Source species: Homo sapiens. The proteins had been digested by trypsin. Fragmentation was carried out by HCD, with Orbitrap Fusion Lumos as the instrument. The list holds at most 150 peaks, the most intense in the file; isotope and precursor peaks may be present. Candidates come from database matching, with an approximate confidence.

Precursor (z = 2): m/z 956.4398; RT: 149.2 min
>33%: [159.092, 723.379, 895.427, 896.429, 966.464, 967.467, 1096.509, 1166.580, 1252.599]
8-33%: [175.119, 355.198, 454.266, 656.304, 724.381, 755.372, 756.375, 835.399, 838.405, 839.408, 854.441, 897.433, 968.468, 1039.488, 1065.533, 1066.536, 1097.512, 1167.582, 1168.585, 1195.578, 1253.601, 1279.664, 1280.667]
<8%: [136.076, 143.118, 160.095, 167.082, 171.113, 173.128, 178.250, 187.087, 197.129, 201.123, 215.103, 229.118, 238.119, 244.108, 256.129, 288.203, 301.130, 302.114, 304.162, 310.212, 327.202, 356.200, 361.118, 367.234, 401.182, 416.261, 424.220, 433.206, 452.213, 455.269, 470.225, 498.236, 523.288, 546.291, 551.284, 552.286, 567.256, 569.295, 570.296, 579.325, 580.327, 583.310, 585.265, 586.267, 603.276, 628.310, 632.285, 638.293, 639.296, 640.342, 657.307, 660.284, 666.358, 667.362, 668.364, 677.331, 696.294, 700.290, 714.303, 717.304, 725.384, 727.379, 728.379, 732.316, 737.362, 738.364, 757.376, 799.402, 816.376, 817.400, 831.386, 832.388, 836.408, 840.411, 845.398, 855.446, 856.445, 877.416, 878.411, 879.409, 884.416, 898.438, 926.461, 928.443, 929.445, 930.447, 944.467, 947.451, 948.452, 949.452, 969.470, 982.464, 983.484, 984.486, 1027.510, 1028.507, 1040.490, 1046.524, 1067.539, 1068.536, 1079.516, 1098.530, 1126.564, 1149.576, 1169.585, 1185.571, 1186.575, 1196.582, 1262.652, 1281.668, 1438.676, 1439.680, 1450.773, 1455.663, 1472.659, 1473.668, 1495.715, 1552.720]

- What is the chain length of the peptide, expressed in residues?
  Its length is 18 residues.

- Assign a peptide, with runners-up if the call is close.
  LDMGGWGVGGFGTMLEER, probability 99%

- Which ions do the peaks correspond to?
  immonium W = 159.092, immonium W 13C = 160.095, y1 = 175.119, a2 = 201.123, b2 = 229.118, int GGW = 301.130, y2 = 304.162, int DMGG = 361.118, y3 = 433.206, y4 = 546.291, a6 = 632.285, b6 = 660.284, y5 = 677.331, b7 = 717.304, b8 = 816.376, y7 = 835.399, y7 13C = 836.408, y8 = 982.464, y9 = 1039.488, y9 13C = 1040.490, y10 = 1096.509, y10 13C = 1097.512, y11 = 1195.578, y11 13C = 1196.582, y12 = 1252.599, y12 13C = 1253.601, y13 = 1438.676, y13 13C = 1439.680, y14 = 1495.715, y15 = 1552.720

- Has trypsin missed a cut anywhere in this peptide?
  Zero.

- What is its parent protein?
  EMILIN-3 (EMILIN3, Q9NT22), residues 456 to 473.

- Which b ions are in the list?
  b2, b6, b7 and b8.

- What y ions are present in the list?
  y1, y2, y3, y4, y5, y7, y8, y9, y10, y11, y12, y13, y14 and y15.